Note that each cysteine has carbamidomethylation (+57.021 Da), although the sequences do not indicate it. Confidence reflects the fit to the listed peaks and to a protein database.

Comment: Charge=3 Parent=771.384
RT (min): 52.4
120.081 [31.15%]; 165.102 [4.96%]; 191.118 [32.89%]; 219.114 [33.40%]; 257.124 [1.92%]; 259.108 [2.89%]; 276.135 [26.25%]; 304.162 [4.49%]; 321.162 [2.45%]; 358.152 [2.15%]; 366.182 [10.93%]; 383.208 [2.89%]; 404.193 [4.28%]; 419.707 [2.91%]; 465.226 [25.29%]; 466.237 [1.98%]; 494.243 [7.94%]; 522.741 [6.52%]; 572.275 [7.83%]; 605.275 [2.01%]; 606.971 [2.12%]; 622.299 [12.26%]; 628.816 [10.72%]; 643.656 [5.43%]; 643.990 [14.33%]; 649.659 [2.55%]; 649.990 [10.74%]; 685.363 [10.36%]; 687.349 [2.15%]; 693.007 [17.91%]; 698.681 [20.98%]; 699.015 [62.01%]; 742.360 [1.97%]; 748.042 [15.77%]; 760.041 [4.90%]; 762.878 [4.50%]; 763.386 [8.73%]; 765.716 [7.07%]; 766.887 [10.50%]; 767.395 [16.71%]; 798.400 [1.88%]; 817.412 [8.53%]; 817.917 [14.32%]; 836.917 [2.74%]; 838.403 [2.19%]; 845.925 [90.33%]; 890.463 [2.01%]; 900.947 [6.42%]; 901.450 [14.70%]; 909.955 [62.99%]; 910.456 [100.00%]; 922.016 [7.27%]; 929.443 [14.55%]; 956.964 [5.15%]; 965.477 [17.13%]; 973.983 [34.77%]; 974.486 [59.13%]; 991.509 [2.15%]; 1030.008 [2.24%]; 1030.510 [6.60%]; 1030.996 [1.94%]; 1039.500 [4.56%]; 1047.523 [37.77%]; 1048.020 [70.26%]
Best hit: AFFQQGTYLLVDPNEREER (confident)
PTMs: none; Molecular formula: C103H154N28O33; Intensity explained: 80%; Bond coverage: 12 of 18; Protein match: Exosome complex component RRP45 (EXOSC9, Q06265); Position in protein: 197-215; Organism: Homo sapiens; Order taken from the database: A1-F2, P13-E17, E18-R19
Peak annotations: immonium F = 120.08; a2 = 191.12; b2 = 219.11; internal QQ = 257.12; internal FQ = 276.14; y2 = 304.16; b3 = 366.18; internal FQQ = 404.19; y7++ = 465.23; b4 = 494.24; y8++ = 522.74; y9++ = 572.28; b5-NH3 = 605.28; b5 = 622.30; y10++ = 628.82; y16+++ = 649.66; y11++ = 685.36; y17+++ = 698.68; parent-NH3+++ = 765.72; y12++ = 766.89; y12++ isotope = 767.40; y13++ = 817.41; y13++ isotope = 817.92; y14-H2O++ = 836.92; y14++ = 845.93; y15-H2O++ = 900.95; y15-NH3++ = 901.45; y15++ = 909.96; y15++ isotope = 910.46; y7 = 929.44; y16-NH3++ = 965.48; y16++ = 973.98; y16++ isotope = 974.49; b9-NH3 = 1039.50; y17++ = 1047.52; y17++ isotope = 1048.02

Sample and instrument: The analysed material came from Homo sapiens. Spectra were acquired by HCD fragmentation.